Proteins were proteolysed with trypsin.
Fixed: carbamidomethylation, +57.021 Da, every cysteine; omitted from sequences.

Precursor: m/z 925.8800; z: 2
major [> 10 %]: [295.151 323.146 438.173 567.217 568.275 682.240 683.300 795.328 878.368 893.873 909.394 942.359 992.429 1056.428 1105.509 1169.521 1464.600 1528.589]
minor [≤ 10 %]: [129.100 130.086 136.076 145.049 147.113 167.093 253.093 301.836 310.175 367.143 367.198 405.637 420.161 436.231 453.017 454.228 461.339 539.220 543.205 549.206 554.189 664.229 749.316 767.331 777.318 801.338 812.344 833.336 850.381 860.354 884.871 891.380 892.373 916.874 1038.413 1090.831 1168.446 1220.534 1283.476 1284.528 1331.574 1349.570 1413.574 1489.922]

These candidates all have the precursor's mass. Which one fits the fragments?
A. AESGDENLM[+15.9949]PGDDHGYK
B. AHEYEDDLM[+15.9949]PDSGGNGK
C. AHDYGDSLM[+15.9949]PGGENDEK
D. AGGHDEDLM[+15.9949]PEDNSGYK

Select D (AGGHDEDLM[+15.9949]PEDNSGYK). Matched ions (b and y): 3 for A, 2 for B, 1 for C and 22 for D.

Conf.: 0.99
Fragment annotation:
| m/z | ion |
|---|---|
| 147.113 | y1 +K |
| 310.175 | y2 +Y |
| 367.198 | y3 +G |
| 454.228 | y4 +S |
| 568.275 | y5 +N |
| 683.300 | y6 +D |
| 812.344 | y7 +E |
| 909.394 | y8 +P |
| 1056.428 | y9 +M[+15.9949] |
| 1169.521 | y10 +L |
| 1284.528 | y11 +D |
| 1413.574 | y12 +E |
| 1528.589 | y13 +D |
| 833.336 | y14^2 +H |
| 323.146 | b4 |
| 438.173 | b5 +D |
| 567.217 | b6 +E |
| 682.240 | b7 +D |
| 795.328 | b8 +L |
| 942.359 | b9 +M[+15.9949] |
| 1168.446 | b11 +PE |
| 1283.476 | b12 +D |
| 130.086 | y1-NH3 |
| 891.380 | y8-H2O |
| 892.373 | y8-NH3 |
| 992.429 | y9-CH4SO |
| 1038.413 | y9-H2O |
| 1105.509 | y10-CH4SO |
| 1220.534 | y11-CH4SO |
| 801.338 | y14-CH4SO^2 |
| 420.161 | b5-H2O |
| 549.206 | b6-H2O |
| 664.229 | b7-H2O |
| 777.318 | b8-H2O |
| 878.368 | b9-CH4SO |
| 295.151 | a4 |
| 539.220 | a6 |
| 767.331 | a8 |
| 893.873 | p-CH4SO^2 |
| 916.874 | p-H2O^2 |
| 253.093 | int. HD |
| 543.205 | int. PEDNS |
| 136.076 | immonium Y |